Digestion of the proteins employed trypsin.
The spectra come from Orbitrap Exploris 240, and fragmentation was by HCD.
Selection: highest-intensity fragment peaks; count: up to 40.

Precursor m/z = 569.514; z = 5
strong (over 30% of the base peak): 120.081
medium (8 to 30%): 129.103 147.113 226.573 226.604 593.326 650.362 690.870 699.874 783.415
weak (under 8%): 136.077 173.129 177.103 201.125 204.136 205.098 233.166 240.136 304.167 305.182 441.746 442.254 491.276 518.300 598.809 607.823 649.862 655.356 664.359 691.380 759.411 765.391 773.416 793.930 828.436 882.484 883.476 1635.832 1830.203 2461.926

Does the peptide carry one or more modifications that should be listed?
Yes; deamidation on N6.

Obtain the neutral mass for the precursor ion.
2842.534 Da, found by subtracting 1.00728 from the m/z and multiplying the difference by 5.

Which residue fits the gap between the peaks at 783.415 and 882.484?
The gap comes to 99.069. The residue that fits is valine (V), residue mass 99.068.

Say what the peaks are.
ion	m/z
imm(F)	120.08
y1-H2O	129.10
y1	147.11
internal VT-CO	173.13
internal GF-CO	177.10
internal VT	201.13
y2	204.14
internal GF	205.10
b2-H2O	240.14
internal GFV	304.17
y3	305.18
y8++	441.75
y9++	491.28
y5	518.30
y11++	593.33
b11-H2O++	598.81
b11++	607.82
y12++	649.86
y12++ iso1	650.36
y6	655.36
b12++	664.36
b13-H2O++	690.87
b13++	699.87
b14++	773.42
y7	783.42
y8	882.48

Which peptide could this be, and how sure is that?
  EKELAN(+0.98)GRLAMLAFLGFVVQHNVTGK (confidence 0.85)

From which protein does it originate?
Chlorophyll a-b binding protein 4, chloroplastic (LHCA4, P27521), residues 203 to 228; the same sequence is also encoded elsewhere (other genes: 1).

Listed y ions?
y1, y2, y3, y5, y6, y7, y8, y9, y11 and y12.

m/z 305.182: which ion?
The peak at m/z 305.182 is y3: the last 3 residues (TGK), charge 1+.

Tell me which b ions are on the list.
b11, b12, b13 and b14.